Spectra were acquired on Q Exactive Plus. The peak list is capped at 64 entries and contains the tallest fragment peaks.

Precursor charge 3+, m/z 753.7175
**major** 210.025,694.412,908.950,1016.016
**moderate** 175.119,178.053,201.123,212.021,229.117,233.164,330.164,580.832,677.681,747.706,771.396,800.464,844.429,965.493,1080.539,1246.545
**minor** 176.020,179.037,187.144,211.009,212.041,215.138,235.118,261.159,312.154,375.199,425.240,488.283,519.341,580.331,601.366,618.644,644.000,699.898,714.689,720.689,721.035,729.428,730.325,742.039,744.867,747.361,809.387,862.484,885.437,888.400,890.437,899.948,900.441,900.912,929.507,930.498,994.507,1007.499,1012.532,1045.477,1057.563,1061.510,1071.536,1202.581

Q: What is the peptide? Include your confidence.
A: VETLEC(+57.02)ERGKQEAQLLAER
Estimated confidence: near certain
Alternatives: none found

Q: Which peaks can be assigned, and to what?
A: 175.12 (y1); 375.20 (y3); 488.28 (y4); 601.37 (y5); 729.43 (y6); 800.46 (y7); 929.51 (y8); 1057.56 (y9); 699.90 (y12^2); 844.43 (y14^2); 908.95 (y15^2); 965.49 (y16^2); 644.00 (y16^3); 1016.02 (y17^2); 677.68 (y17^3); 1080.54 (y18^2); 720.69 (y18^3); 229.12 (b2); 330.16 (b3); 1202.58 (b10); 899.95 (y15-H2O^2); 900.44 (y15-NH3^2); 1007.50 (y17-NH3^2); 1071.54 (y18-H2O^2); 312.15 (b3-H2O); 425.24 (b4-H2O); 201.12 (a2); 747.71 (precursor-H2O^3); 187.14 (internal TL-CO); 215.14 (internal TL); 721.04 (y18^3+i); 930.50 (y8+i)